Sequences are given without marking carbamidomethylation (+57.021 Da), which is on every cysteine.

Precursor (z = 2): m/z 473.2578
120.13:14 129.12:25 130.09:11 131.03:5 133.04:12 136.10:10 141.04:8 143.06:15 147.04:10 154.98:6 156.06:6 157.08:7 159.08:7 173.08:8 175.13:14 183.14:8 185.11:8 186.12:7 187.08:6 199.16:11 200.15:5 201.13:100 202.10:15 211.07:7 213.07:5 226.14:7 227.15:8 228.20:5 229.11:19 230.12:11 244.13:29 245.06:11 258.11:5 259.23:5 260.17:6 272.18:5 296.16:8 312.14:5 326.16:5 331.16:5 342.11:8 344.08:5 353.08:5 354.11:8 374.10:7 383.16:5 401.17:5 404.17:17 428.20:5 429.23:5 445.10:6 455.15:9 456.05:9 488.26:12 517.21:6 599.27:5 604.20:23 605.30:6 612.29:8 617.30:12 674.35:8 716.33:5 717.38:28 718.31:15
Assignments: a2 201.13, y2 244.13, y6 717.38, y1-18 129.12, y5 604.20, b2 229.11, y3 404.17, y6 iso1 718.31, y1 147.04, b3 342.11, a6 674.35, y2-17 227.15, y2-18 226.14, b2-18 211.07, y4 517.21, y5 iso1 605.30, b4 429.23, a4 401.17
ID: DILSICPK
Reliability: confident, 99%
Modifications: only the fixed ones
Molecular formula: C41H72N10O13S
Calculated monoisotopic mass: 944.5001 Da
Precursor error: +1.0 ppm
Intensity explained: 47%
Measured neutral mass: 944.501 Da
Residues whose order the peaks leave open: D1-I2

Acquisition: Sample species: Plasmodium berghei anka. The sample: strain: ANKA. Fragment tolerance: 0.5 m/z.